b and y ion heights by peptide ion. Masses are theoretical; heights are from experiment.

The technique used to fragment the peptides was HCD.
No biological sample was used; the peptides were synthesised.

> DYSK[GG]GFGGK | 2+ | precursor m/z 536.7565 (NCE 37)
  147.113   14% [y1]
  204.134   17% [y2]
  261.156   46% [y3]
  279.098   19% [b2]
  354.195   2% [y6++]
  366.130   3% [b3]
  397.711   6% [y7++]
  408.224   25% [y4]
  465.246   100% [y5]
  479.243   3% [y8++]
  707.383   20% [y6]
  794.416   54% [y7]
  957.479   1% [y8]

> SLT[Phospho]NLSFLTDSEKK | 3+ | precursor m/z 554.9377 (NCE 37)
  147.113   36% [y1]
  201.123   23% [b2]
  275.208   32% [y2]
  354.182   9% [y6++]
  382.137   4% [b3]
  404.250   5% [y3]
  491.282   31% [y4]
  584.316   5% [y10++]
  606.309   37% [y5]
  707.357   100% [y6]
  820.441   30% [y7]
  967.509   20% [y8]
  1054.542   34% [y9]

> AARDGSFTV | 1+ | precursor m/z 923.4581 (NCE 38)
  143.081   61% [b2]
  219.134   35% [y2]
  299.183   68% [b3]
  414.210   100% [b4]
  558.263   11% [b6]
  705.331   19% [b7]
  781.384   18% [y7]
  806.379   37% [b8]

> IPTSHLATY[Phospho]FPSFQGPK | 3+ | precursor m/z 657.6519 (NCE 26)
  147.113   6% [y1]
  211.144   4% [b2]
  244.166   2% [y2]
  301.187   4% [y3]
  380.703   42% [y7++]
  411.229   2% [b8++]
  454.237   9% [y8++]
  532.744   31% [b9++]
  536.283   8% [b5]
  576.314   3% [y5]
  606.278   3% [b10++]
  626.276   12% [y10++]
  649.367   6% [b6]
  661.794   2% [y11++]
  663.346   16% [y6]
  720.404   12% [b7]
  760.399   100% [y7]
  786.866   3% [y13++]
  821.452   3% [b8]
  880.906   22% [y15++]
  907.467   18% [y8]
  929.432   74% [y16++]
  1064.481   15% [b9]
  1150.497   7% [y9]
  1211.550   11% [b10]
  1251.545   3% [y10]
  1322.582   3% [y11]

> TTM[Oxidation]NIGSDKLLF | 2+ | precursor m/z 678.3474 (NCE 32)
  166.086   52% [y1]
  203.103   25% [b2]
  279.170   46% [y2]
  350.138   17% [b3]
  464.181   64% [b4]
  482.724   2% [b9++]
  520.349   13% [y4]
  539.266   8% [b10++]
  577.265   57% [b5]
  595.808   3% [b11++]
  634.286   7% [b6]
  635.376   9% [y5]
  721.319   6% [b7]
  722.408   10% [y6]
  779.430   100% [y7]
  836.345   13% [b8]
  892.514   22% [y8]
  964.440   21% [b9]
  1006.557   29% [y9]
  1077.525   54% [b10]
  1153.592   14% [y10]
  1190.609   9% [b11]

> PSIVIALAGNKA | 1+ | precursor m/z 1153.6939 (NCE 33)
  185.092   8% [b2]
  218.150   7% [y2]
  298.176   44% [b3]
  389.214   7% [y4]
  397.245   90% [b4]
  460.251   27% [y5]
  510.329   38% [b5]
  573.336   26% [y6]
  581.366   100% [b6]
  644.373   46% [y7]
  694.450   28% [b7]
  757.457   22% [y8]
  765.487   23% [b8]
  822.508   10% [b9]
  856.525   13% [y9]
  936.551   7% [b10]

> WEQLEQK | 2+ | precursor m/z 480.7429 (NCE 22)
  147.113   15% [y1]
  275.171   22% [y2]
  316.129   56% [b2]
  404.214   11% [y3]
  444.188   15% [b3]
  517.298   26% [y4]
  557.272   5% [b4]
  645.357   100% [y5]
  686.314   7% [b5]
  774.399   55% [y6]
  814.373   4% [b6]

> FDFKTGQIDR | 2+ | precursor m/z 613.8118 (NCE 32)
  175.119   25% [y1]
  263.103   20% [b2]
  290.146   2% [y2]
  403.230   3% [y3]
  409.230   13% [y7++]
  410.171   3% [b3]
  482.764   22% [y8++]
  531.289   4% [y4]
  540.278   12% [y9++]
  588.310   36% [y5]
  639.314   3% [b5]
  689.358   100% [y6]
  817.453   23% [y7]
  964.521   13% [y8]
  1079.548   5% [y9]

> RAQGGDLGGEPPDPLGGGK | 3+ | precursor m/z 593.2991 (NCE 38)
  147.113   4% [y1]
  204.134   4% [y2]
  261.156   7% [y3]
  264.661   1% [y6++]
  318.177   23% [y4]
  356.204   2% [b3]
  370.701   16% [y8++]
  378.193   1% [b8++]
  406.704   2% [b9++]
  413.226   1% [b4]
  419.227   61% [y9++]
  431.261   5% [y5]
  470.247   6% [b5]
  528.314   94% [y6]
  585.274   100% [b6]
  643.341   11% [y7]
  698.358   14% [b7]
  740.394   48% [y8]
  755.379   17% [b8]
  812.401   44% [b9]
  837.446   59% [y9]
  941.444   42% [b10]

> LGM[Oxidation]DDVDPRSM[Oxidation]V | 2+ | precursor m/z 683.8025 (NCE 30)
  171.113   4% [b2]
  318.148   8% [b3]
  433.175   7% [b4]
  508.255   2% [y4]
  548.202   8% [b5]
  598.750   3% [y10++]
  605.308   100% [y5]
  625.263   4% [b11++]
  627.260   4% [y11++]
  647.271   13% [b6]
  720.334   15% [y6]
  762.297   10% [b7]
  819.403   8% [y7]
  934.430   9% [y8]
  1049.457   18% [y9]
  1253.514   4% [y11]

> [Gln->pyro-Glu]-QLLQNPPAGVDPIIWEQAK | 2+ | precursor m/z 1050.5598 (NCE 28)
  147.113   1% [y1]
  218.150   2% [y2]
  338.207   6% [b3]
  346.208   3% [y3]
  466.266   5% [b4]
  475.251   4% [y4]
  580.309   15% [b5]
  661.330   12% [y5]
  677.362   3% [b6]
  712.383   3% [y13++]
  760.909   100% [y14++]
  774.414   4% [y6]
  817.930   7% [y15++]
  902.473   1% [b9]
  984.551   14% [y8]
  1099.578   10% [y9]
  1198.647   2% [y10]
  1255.668   10% [y11]
  1326.705   3% [y12]
  1423.758   11% [y13]
  1520.811   23% [y14]
  1634.854   2% [y15]

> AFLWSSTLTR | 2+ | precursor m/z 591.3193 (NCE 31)
  175.119   6% [y1]
  219.113   68% [b2]
  276.167   3% [y2]
  332.197   19% [b3]
  389.251   3% [y3]
  425.725   3% [y7++]
  482.267   2% [y8++]
  490.298   9% [y4]
  518.276   6% [b4]
  577.330   30% [y5]
  605.308   2% [b5]
  664.362   100% [y6]
  850.442   96% [y7]
  963.526   39% [y8]